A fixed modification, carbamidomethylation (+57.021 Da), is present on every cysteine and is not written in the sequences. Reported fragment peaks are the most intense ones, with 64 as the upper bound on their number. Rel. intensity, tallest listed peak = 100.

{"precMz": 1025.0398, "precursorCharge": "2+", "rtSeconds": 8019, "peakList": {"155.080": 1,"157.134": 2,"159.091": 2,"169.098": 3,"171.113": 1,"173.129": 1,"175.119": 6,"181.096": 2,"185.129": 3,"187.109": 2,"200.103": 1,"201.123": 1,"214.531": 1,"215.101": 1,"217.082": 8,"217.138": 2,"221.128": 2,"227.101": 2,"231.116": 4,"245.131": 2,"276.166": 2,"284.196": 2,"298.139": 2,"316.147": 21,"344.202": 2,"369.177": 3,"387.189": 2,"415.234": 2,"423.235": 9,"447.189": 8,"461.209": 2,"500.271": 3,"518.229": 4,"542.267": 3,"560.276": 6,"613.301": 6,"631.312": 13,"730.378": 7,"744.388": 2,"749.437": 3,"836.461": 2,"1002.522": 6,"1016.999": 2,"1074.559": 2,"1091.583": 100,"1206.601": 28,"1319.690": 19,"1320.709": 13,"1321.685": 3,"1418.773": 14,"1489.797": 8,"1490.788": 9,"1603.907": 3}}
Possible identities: {"TDVMLAVLDPGTSVAGVFTR": "99%"}
Modifications: none | Calculated mass: 2048.0612 Da | Error: +1.9 ppm | Intensity explained: 84% | Bond coverage: 13 of 19 | Protein: Arginine biosynthesis bifunctional protein ArgJ (argJ, Q5LWL6) | Precursor neutral mass: 2048.065 Da
Interpreted peaks:
175.119	y1
276.166	y2
423.235	y3
749.437	y7
836.461	y8
1091.583	y11
1206.601	y12
1319.690	y13
1418.773	y14
1489.797	y15
217.082	b2
316.147	b3
447.189	b4
560.276	b5
631.312	b6
730.378	b7
1074.559	y11-NH3
298.139	b3-H2O
542.267	b5-H2O
613.301	b6-H2O
155.080	int. PG
157.134	int. LA-CO
169.098	int. SV-H2O
171.113	int. AV
185.129	int. LA
187.109	int. SV
215.101	int. DV
217.138	int. ML-CO
231.116	int. VM
245.131	int. ML
284.196	int. LAV
344.202	int. VML
415.234	int. VMLA
1490.788	y15 M+1

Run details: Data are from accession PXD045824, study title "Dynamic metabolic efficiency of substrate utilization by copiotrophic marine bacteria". Organisms in this study: Alteromonas macleodii and Ruegeria pomeroyi DSS-3. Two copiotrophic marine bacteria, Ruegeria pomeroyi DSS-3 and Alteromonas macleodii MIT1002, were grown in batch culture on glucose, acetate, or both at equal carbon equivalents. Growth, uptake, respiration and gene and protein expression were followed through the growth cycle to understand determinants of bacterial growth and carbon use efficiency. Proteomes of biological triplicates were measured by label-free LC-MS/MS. Sample details: strain: DSS-3; material: cells; medium: acetate. enzyme=trypsin. Spectra were acquired on Orbitrap Fusion.